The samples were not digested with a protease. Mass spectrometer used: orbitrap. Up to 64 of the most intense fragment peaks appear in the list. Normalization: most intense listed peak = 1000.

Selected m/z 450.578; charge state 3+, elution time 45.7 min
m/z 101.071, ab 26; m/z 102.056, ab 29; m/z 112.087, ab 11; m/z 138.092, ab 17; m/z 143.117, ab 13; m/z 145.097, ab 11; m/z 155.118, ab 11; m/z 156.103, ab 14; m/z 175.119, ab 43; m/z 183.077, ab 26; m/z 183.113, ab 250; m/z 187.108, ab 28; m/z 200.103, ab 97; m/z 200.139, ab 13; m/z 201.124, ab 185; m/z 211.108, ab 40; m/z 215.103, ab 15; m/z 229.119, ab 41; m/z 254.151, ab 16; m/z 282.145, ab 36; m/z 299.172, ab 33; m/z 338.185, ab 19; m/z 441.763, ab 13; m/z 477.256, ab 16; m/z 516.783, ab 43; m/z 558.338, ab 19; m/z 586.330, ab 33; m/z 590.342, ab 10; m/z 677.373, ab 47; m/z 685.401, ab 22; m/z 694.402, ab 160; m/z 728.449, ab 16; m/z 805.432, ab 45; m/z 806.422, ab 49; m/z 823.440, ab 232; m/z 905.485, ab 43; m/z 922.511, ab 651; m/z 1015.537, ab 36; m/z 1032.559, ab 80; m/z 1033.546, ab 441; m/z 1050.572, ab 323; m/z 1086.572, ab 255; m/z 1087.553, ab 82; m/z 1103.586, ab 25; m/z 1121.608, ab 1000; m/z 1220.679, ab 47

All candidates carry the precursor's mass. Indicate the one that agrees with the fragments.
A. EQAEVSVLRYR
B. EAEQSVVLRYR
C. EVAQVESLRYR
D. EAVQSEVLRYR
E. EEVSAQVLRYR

Result: C, EVAQVESLRYR. Number of matched b and y ions: 3 for A, 3 for B, 9 for C, 5 for D and 3 for E.

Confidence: 99%
Ions assigned: 175.119 y1; 338.185 y2; 694.402 y5; 823.440 y6; 922.511 y7; 1050.572 y8; 1121.608 y9; 1220.679 y10; 229.119 b2; 477.256 y3-NH3; 590.342 y4-NH3; 677.373 y5-NH3; 805.432 y6-H2O; 806.422 y6-NH3; 905.485 y7-NH3; 1032.559 y8-H2O; 1033.546 y8-NH3; 516.783 y8-H2O++; 211.108 b2-H2O; 282.145 b3-H2O; 102.056 a1; 201.124 a2; 200.103 int(AQ); 299.172 int(VAQ); 101.071 immonium Q; 112.087 immonium R-NH3